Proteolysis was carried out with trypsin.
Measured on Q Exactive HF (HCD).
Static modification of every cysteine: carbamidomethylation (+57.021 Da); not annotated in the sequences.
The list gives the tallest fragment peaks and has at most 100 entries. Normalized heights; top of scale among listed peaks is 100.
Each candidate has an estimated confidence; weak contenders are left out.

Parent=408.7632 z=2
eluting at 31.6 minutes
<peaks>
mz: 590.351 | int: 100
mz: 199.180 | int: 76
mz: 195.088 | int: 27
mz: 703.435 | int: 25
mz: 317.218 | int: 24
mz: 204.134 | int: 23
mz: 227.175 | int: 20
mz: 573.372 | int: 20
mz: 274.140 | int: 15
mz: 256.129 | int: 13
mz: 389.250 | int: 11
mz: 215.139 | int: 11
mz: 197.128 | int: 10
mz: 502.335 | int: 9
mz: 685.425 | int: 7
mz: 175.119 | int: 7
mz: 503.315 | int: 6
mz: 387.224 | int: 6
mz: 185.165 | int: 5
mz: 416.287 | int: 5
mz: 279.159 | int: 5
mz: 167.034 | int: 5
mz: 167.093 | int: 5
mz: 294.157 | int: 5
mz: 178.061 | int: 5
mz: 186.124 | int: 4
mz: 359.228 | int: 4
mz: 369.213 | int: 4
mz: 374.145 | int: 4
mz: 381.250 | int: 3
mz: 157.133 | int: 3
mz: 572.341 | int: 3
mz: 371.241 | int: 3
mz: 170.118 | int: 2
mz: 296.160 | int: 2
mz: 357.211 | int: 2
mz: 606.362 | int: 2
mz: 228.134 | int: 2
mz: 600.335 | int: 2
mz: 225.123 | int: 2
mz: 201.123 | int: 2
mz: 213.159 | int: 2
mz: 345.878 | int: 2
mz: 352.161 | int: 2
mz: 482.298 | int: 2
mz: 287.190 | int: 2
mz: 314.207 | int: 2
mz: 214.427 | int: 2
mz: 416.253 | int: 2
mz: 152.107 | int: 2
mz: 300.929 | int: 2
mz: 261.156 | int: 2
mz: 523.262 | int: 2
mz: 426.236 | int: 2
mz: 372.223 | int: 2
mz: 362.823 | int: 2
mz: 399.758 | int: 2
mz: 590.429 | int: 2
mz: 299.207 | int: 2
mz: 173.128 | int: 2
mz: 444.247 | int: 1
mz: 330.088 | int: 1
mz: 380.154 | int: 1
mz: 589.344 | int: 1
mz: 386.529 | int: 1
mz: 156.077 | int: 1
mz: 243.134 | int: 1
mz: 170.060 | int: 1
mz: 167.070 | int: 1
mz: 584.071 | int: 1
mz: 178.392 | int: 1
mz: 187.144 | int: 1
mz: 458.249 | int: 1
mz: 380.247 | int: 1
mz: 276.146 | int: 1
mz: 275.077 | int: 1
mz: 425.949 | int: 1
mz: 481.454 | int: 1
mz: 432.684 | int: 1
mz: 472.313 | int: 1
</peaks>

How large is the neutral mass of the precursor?
815.512 Da; that is (m/z − 1.00728) times 2.

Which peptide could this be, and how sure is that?
1. LLSSVIGK [firm]

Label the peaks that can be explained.
mz,ion
173.128,int. LS-CO
185.165,int. VI-CO
186.124,y2-H2O
199.180,a2
201.123,int. LS
204.134,y2
213.159,int. VI
227.175,b2
256.129,int. SSV-H2O
274.140,int. SSV
299.207,y3-H2O
314.207,b3
317.218,y3
357.211,int. SVIG
387.224,int. LSSV
399.758,parent-H2O^2+
416.287,y4
482.298,b5-H2O
503.315,y5
572.341,y6-H2O
590.351,y6
685.425,y7-H2O
703.435,y7

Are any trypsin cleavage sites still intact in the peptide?
The peptide contains none.